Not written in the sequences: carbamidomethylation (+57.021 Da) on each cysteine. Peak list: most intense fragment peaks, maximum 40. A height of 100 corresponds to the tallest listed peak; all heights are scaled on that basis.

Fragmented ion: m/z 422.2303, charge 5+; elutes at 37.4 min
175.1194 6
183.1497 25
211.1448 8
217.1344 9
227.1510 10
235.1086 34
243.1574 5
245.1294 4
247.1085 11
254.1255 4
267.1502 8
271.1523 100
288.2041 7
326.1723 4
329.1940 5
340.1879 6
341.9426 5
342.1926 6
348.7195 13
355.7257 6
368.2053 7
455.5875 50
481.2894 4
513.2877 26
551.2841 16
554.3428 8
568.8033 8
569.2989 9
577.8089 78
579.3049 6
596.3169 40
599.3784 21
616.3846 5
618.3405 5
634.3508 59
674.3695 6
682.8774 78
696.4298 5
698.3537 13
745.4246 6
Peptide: RNPLDFPIEWERPKPGR
Certainty: very strong, 99%
Modified residues: none
Mass error: +1.3 ppm
Bond coverage: 12 of 16
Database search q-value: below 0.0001
Order not shown by the fragments: R1-N2, W10-E11, P13-K14, P15-G16
Fragment annotation: 175.12 (y1) | 329.19 (y3) | 554.34 (y5) | 355.73 (y6++) | 513.29 (y8++) | 577.81 (y9++) | 634.35 (y10++) | 682.88 (y11++) | 455.59 (y11+++) | 271.15 (b2) | 368.21 (b3) | 481.29 (b4) | 596.32 (b5) | 568.80 (y9-H2O++) | 569.30 (y9-NH3++) | 674.37 (y11-NH3++) | 254.13 (b2-NH3) | 243.16 (a2) | 183.15 (PL-CO internal) | 211.14 (PL internal) | 217.13 (FP-CO internal) | 245.13 (FP internal) | 326.17 (PLD internal) | 340.19 (PIE internal)

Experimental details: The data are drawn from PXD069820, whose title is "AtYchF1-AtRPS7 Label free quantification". The biological source of the sample is Arabidopsis thaliana. Total protein from 11-day-old whole seedlings, chloroform-methanol precipitation, urea lysis, DTT/iodoacetamide, overnight tryptic digestion, C18 desalting; label-free LC-MS/MS on an Orbitrap Fusion Lumos. Digested with trypsin. Recorded with HCD fragmentation (instrument: Orbitrap Fusion Lumos).